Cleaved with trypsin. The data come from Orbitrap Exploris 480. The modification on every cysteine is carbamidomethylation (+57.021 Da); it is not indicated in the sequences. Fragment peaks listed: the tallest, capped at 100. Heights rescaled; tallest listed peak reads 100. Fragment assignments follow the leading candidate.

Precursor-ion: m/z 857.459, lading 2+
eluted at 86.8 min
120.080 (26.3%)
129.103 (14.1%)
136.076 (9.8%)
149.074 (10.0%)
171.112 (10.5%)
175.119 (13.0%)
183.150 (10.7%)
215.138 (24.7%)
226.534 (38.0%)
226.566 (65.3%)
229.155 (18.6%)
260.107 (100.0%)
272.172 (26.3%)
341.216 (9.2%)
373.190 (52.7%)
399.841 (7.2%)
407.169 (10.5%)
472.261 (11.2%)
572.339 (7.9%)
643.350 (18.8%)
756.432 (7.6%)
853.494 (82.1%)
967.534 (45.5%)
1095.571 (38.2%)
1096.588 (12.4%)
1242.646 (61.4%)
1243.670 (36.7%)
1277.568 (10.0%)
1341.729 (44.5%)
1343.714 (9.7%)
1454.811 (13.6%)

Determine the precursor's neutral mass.
1712.903 Da. Working: subtract the proton mass 1.00728 from the m/z, then multiply by 2.

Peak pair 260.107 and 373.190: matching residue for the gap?
Gap of 113.083 observed, consistent with residue mass 113.084 for leucine or isoleucine (L/I).

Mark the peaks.
175.12 [y1] | 272.17 [y2] | 643.35 [y6] | 756.43 [y7] | 853.49 [y8] | 967.53 [y9] | 1095.57 [y10] | 1242.65 [y11] | 1341.73 [y12] | 1454.81 [y13] | 260.11 [b2] | 373.19 [b3] | 472.26 [b4] | 171.11 [internal-IG] | 341.22 [internal-QIV] | 120.08 [imm. F]

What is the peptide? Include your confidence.
MQIVFQNPIGSLNPR (confidence 99%)

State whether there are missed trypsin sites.
No, none.

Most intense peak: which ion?
The ion b2 gives the peak at m/z 260.107; it corresponds to the first 2 residues (MQ), charge 1+.